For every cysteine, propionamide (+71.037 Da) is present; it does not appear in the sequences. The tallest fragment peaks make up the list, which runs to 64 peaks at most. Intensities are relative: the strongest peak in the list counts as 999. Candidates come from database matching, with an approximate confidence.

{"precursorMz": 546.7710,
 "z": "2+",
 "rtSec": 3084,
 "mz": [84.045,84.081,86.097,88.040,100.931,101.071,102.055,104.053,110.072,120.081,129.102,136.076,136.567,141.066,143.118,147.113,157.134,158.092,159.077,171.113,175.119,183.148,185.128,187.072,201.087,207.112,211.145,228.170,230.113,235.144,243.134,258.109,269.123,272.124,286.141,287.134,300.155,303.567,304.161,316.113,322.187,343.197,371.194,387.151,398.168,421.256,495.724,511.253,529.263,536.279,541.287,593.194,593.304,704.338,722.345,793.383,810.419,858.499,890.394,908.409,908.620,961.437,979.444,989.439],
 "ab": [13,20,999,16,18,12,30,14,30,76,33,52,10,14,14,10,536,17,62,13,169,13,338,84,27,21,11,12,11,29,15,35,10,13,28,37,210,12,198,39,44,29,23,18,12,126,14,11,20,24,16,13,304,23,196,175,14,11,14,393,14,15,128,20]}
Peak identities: y1 = 175.119, y2 = 322.187, y3 = 421.256, y4 = 536.279, y5 = 593.304, y6 = 722.345, y7 = 793.383, y8 = 908.409, y9 = 979.444, b2 = 185.128, b3 = 300.155, b4 = 371.194, y1-NH3 = 158.092, y6-H2O = 704.338, y8-H2O = 890.394, y9-H2O = 961.437, a2 = 157.134, a4 = 343.197, internal AD-CO = 159.077, internal AD = 187.072, internal AE = 201.087, internal ADA = 258.109, internal GDV = 272.124, internal DAE = 316.113, internal ADAE = 387.151, E-H2O immonium = 84.045, L/I immonium = 86.097, D immonium = 88.040, E immonium = 102.055, F immonium = 120.081
Sequence: LADAEGDVFR
P(correct): 99%
PTMs: none; Monoisotopic mass: 1091.5247 Da; Error: +2.5 ppm; Bonds covered: 9 of 9; Source protein: Methylmalonate-semialdehyde/malonate-semialdehyde dehydrogenase [acylating], mitochondrial (ALDH6A1, Q07536); Residues: 133-142; Species: Bos taurus; Stretches of unproven order: none

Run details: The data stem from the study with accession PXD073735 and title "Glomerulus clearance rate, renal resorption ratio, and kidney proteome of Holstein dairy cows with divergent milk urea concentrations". Sample: Bos taurus. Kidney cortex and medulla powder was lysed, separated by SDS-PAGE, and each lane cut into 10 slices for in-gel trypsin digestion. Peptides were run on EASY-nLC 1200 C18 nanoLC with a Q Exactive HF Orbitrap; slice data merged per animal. Recorded for this sample: strain: German Holstein; material: kidney cortex and medulla; medium: total mixed ration, 15% crude protein. Proteins were digested with trypsin. Spectrometer: Q Exactive HF.